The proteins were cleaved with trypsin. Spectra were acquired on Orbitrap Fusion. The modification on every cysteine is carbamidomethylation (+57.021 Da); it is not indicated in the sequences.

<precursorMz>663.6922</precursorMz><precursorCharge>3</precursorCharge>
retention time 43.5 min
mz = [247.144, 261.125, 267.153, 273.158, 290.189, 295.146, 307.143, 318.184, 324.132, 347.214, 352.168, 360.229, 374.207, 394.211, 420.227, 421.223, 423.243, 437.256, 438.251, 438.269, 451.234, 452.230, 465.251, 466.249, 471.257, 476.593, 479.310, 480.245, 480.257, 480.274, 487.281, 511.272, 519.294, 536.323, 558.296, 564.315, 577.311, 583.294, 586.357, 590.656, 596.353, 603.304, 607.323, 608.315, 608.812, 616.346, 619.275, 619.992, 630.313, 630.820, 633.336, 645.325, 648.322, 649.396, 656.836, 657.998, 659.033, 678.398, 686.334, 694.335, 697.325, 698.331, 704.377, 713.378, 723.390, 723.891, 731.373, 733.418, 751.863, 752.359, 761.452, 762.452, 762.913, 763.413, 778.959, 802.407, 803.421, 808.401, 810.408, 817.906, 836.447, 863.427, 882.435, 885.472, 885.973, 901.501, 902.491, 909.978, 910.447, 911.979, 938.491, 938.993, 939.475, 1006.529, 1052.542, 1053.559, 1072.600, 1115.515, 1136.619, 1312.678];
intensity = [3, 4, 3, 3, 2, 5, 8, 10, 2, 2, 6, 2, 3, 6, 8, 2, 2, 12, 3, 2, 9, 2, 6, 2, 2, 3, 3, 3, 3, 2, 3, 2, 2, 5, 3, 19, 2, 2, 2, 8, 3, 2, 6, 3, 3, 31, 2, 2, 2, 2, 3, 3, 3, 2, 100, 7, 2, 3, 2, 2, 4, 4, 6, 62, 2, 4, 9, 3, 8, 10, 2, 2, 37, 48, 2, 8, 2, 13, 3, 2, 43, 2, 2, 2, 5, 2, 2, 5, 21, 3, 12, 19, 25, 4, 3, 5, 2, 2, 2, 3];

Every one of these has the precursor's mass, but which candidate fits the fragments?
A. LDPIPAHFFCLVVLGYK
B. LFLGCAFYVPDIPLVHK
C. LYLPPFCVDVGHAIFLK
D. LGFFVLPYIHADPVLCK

Chosen: D (LGFFVLPYIHADPVLCK). The b and y ion matches total 2 for A, 1 for B, 1 for C and 19 for D.

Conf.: 99%
Assigned peaks: 307.143 = y2, 420.227 = y3, 519.294 = y4, 616.346 = y5, 731.373 = y6, 802.407 = y7, 939.475 = y8, 1052.542 = y9, 608.315 = y10²⁺, 1312.678 = y11, 656.836 = y11²⁺, 713.378 = y12²⁺, 762.913 = y13²⁺, 836.447 = y14²⁺, 909.978 = y15²⁺, 938.491 = y16²⁺, 318.184 = b3, 465.251 = b4, 564.315 = b5, 648.322 = y11-NH3²⁺, 704.377 = y12-H2O²⁺, 290.189 = a3, 437.256 = a4, 536.323 = a5, 247.144 = internal FV, 295.146 = internal FF, 360.229 = internal FVL, 374.207 = internal LPY, 394.211 = internal FFV, 451.234 = internal GFFV, 697.325 = internal PYIHAD, 608.812 = y10²⁺ iso1, 763.413 = y13²⁺ iso1, 938.993 = y16²⁺ iso1